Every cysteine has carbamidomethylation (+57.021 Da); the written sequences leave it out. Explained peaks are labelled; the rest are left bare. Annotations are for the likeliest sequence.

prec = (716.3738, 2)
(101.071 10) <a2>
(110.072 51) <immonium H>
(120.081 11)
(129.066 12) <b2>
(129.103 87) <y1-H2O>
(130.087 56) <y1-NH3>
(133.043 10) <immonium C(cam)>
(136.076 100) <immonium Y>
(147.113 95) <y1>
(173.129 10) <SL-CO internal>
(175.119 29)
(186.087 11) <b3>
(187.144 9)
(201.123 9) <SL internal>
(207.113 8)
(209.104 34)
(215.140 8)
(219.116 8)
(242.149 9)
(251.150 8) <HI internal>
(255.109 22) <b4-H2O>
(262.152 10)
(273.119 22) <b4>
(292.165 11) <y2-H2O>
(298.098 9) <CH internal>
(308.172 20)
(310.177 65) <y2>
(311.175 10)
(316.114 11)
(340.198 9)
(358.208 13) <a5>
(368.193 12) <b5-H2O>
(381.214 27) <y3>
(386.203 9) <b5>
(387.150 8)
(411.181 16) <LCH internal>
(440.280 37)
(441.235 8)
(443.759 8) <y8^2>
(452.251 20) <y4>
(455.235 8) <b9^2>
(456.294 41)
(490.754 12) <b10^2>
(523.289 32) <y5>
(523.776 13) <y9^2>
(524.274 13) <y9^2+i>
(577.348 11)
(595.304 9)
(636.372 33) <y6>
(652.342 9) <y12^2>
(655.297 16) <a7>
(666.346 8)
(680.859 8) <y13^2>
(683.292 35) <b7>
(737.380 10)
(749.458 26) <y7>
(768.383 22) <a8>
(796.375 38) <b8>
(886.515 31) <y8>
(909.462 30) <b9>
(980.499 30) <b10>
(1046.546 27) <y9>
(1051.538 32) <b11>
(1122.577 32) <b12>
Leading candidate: AGGSLCHILAAAYK
Posterior probability: 0.99
Molecular formula: C63H102N18O18S; Calculated mass: 1430.7340 Da; Mass error: -0.7 ppm; Share of listed intensity explained: 79%; From protein: SWI/SNF complex subunit SMARCC2 (Smarcc2, Q6PDG5); Position in protein: 86-99; Measured neutral mass: 1430.733 Da

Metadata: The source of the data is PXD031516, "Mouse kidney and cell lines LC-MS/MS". The material is from Mus musculus. Sample conditions: genotype: wild type. Enzymatic digestion was performed using trypsin. MS2 fragmentation method: HCD.